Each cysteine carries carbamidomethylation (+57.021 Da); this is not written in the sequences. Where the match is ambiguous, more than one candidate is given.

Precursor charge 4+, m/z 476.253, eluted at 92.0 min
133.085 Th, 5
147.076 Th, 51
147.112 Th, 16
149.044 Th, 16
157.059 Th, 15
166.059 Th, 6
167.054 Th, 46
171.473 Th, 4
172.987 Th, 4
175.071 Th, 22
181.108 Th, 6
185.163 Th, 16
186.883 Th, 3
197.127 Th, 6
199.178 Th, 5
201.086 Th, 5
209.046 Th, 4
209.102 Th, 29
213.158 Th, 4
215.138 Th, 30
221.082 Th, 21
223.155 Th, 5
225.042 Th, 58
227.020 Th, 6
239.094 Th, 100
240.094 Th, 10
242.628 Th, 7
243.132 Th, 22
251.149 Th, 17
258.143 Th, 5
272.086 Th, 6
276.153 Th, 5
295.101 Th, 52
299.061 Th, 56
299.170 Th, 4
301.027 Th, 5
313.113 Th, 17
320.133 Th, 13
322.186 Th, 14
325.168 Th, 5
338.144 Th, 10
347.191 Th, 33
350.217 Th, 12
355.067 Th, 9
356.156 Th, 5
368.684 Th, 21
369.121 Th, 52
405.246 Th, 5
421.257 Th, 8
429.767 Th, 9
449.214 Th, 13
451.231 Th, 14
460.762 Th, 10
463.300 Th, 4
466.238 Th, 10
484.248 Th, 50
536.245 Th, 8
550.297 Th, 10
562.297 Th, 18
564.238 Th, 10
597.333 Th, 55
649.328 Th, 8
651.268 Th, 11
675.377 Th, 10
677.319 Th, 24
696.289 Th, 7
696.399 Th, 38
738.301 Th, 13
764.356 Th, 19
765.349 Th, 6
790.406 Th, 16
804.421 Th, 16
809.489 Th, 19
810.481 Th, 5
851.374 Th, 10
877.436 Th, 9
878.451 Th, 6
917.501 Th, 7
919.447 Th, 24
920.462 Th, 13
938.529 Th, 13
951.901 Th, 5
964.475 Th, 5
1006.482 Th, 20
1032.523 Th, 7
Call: SSDYRELLELVLHAEK - confident
Backbone bonds with an ion: 11 of 15 | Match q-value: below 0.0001 | Protein: Uncharacterized protein (NITMOv2_4866, A0A0K2GK52) | Organism: Nitrospira moscoviensis | Order not shown by the fragments: D3-E6
Marked peaks: 147.076 [a2]; 147.112 [y1]; 157.059 [b2-H2O]; 175.071 [b2]; 242.628 [y4++]; 258.143 [y2-H2O]; 272.086 [b3-H2O]; 276.153 [y2]; 299.170 [y5++]; 320.133 [int. HAE-H2O]; 322.186 [int. LHA]; 338.144 [int. HAE]; 347.191 [y3]; 350.217 [int. VLH]; 405.246 [y7++]; 421.257 [int. VLHA]; 449.214 [int. YRE]; 451.231 [int. LHAE]; 460.762 [y8-H2O++]; 463.300 [int. LVLH]; 466.238 [y4-H2O]; 484.248 [y4]; 562.297 [int. YREL]; 564.238 [int. DYRE]; 597.333 [y5]; 696.399 [y6]; 738.301 [b6]; 809.489 [y7]; 851.374 [b7]; 878.451 [b15++]; 938.529 [y8]; 964.475 [b8]

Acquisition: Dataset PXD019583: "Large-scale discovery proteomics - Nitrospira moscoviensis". Sample from Nitrospira moscoviensis. Conditions of this sample: run type: fraction series; strain: M-1; genome: NZ_CP011801.1; material: cells; medium: NOB mineral salts medium with nitrite; setting: membrane bioreactor, steady state; extract: soluble protein fraction, high pH reversed-phase fractionated; fraction: high pH fraction 6. Digestion protease: trypsin. Acquisition was done on Q Exactive.